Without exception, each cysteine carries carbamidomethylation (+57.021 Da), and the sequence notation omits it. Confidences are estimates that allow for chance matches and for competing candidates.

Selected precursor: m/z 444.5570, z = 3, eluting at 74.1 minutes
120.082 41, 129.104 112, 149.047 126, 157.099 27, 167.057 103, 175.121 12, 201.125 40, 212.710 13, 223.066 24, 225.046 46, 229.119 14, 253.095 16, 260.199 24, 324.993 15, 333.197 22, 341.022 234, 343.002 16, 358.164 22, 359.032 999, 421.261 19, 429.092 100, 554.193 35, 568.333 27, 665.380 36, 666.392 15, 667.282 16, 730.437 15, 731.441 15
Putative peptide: DHGDELPFVFR - 90%
Elemental formula: C61H86N16O18; Share of listed intensity explained: 10%; Bond coverage: 6 of 10; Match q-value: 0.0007; Measured neutral mass: 1330.649 Da; Termini: one end was not made by the enzyme
Peak identities:
120.082,imm F
175.121,y1
253.095,b2
333.197,y5^2
421.261,y3
554.193,b5
568.333,y4
665.380,y5
667.282,b6

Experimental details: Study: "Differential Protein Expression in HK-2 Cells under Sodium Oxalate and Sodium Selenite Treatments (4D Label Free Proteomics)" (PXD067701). Sampled organism(s): Homo sapiens. Sample details: strain: HK-2; material: cells. The proteins were cleaved with trypsin. Mass spectrometer: Q Exactive. Fragmentation method: HCD.